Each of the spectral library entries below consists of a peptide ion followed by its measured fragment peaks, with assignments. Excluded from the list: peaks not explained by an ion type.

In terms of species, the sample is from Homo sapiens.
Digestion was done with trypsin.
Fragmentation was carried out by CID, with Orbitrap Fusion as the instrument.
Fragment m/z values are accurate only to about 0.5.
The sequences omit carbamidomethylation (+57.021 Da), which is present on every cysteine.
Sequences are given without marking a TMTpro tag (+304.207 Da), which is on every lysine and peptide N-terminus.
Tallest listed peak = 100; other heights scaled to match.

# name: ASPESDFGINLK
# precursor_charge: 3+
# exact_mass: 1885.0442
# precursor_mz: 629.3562
m/z:424.95, y:2, assignment:y_5++;
m/z:451.37, y:45, assignment:y_1;
m/z:452.38, y:8, assignment:y_1 iso1;
m/z:463.31, y:2, assignment:b_2;
m/z:498.34, y:2, assignment:y_6++;
m/z:519.75, y:9, assignment:b_7++;
m/z:548.42, y:27, assignment:b_8++;
m/z:564.48, y:11, assignment:y_2;
m/z:565.51, y:3, assignment:y_2 iso1;
m/z:595.87, y:3, assignment:b_9-H2O++;
m/z:605.04, y:52, assignment:b_9++;
m/z:660.50, y:2, assignment:y_3-H2O;
m/z:678.51, y:25, assignment:y_3;
m/z:679.47, y:4, assignment:y_3 iso1;
m/z:689.44, y:2, assignment:b_4;
m/z:709.62, y:3, assignment:b_11-H2O++;
m/z:718.63, y:100, assignment:b_11++;
m/z:774.55, y:2, assignment:y_4-NH3;
m/z:831.60, y:3, assignment:y_5-NH3;
m/z:848.55, y:2, assignment:y_5;
m/z:891.51, y:4, assignment:b_6;
m/z:892.57, y:1, assignment:b_6 iso1;
m/z:1038.60, y:5, assignment:b_7;
m/z:1039.58, y:2, assignment:b_7 iso1;
m/z:1095.56, y:7, assignment:b_8;
m/z:1096.56, y:3, assignment:b_8 iso1;
m/z:1208.70, y:1, assignment:b_9
Certainty: 99%